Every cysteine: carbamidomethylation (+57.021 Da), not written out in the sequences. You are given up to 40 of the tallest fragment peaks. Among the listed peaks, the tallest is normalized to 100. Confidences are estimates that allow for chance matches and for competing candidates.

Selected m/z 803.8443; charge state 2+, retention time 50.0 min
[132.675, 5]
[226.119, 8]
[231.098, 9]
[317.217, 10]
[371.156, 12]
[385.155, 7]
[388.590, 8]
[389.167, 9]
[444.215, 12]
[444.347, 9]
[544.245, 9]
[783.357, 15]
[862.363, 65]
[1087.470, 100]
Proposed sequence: GTTEMPQPCEAEEK (prob. 60%) / other (prob. 40%)
Peak identities:
  862.363 y(7)+
  1087.470 y(9)+
  544.245 y(9)++
  389.167 b(4)+
  371.156 b(4)-H2O+
  226.119 internal PQ
  231.098 internal TE

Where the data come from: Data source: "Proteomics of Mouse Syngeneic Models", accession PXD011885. The sample derives from Mus musculus. Conditions of this sample: strain: A20; tumor type: B cell lymphoma; extract: membrane-enriched fraction. Digestion was done with trypsin. Run on Q Exactive, fragmented with HCD.